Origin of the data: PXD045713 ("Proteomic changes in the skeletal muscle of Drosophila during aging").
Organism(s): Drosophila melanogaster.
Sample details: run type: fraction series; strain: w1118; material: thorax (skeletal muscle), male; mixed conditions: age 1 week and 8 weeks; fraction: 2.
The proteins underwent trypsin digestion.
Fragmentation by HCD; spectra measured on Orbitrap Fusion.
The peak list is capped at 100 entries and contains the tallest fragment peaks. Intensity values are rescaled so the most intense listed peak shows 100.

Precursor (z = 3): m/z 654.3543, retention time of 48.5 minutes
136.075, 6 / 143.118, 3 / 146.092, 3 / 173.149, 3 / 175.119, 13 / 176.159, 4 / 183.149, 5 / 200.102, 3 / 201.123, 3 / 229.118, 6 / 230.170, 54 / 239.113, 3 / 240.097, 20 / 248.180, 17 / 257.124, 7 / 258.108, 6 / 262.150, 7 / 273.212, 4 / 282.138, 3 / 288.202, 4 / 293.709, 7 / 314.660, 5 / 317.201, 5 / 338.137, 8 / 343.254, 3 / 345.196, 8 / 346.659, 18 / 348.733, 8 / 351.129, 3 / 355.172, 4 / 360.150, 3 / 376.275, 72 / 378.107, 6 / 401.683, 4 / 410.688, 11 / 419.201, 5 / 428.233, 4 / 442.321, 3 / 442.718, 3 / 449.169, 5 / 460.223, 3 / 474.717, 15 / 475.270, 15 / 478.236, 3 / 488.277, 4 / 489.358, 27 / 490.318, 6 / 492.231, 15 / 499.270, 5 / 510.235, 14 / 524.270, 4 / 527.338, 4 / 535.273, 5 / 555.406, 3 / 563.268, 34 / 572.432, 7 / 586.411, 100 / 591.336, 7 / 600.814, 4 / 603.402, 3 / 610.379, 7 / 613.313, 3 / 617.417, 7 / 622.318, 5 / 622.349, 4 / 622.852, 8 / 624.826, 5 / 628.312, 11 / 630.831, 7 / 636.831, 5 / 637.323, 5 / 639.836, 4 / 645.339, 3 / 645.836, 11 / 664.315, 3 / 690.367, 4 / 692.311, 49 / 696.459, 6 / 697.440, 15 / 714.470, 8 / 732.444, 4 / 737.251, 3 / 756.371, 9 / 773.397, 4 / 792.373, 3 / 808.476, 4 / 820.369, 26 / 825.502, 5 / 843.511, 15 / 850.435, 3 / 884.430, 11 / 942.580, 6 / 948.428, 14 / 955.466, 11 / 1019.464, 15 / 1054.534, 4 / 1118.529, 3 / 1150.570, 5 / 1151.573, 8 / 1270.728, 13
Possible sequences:
1. [TMT6plex]-DM[Oxidation]AEQQAVEQPLK[TMT6plex] [99%]
PTMs: a TMT 6/10/11-plex tag on the N-terminus, oxidation on M2 and a TMT 6/10/11-plex tag on K13 | Formula: C78[13C]8H143N19[15N]2O28S | Precursor error: +3.5 ppm | Matched intensity: 61% | Bond coverage: 12 of 12 | Precursor neutral mass: 1960.041 Da | Order not fixed by the main ion series: none
Ion assignments: 200.10 = internal QA, 201.12 = internal VE-CO, 229.12 = internal VE, 230.17 = tag ion, 240.10 = internal EQ-H2O, 257.12 = internal QQ, 258.11 = internal EQ, 293.71 = y3++, 317.20 = a1+, 345.20 = b1+, 376.28 = y1+, 428.23 = b2-CH4SO+, 489.36 = y2+, 492.23 = b2+, 499.27 = b3-CH4SO+, 535.27 = a3+, 563.27 = b3+, 586.41 = y3+, 628.31 = b4-CH4SO+, 664.32 = a4+, 692.31 = b4+, 696.46 = y4-H2O+, 697.44 = y4-NH3+, 714.47 = y4+, 756.37 = b5-CH4SO+, 792.37 = a5+, 820.37 = b5+, 825.50 = y5-H2O+, 843.51 = y5+, 884.43 = b6-CH4SO+, 942.58 = y6+, 948.43 = b6+, 955.47 = b7-CH4SO+, 1019.46 = b7+, 1054.53 = b8-CH4SO+, 1118.53 = b8+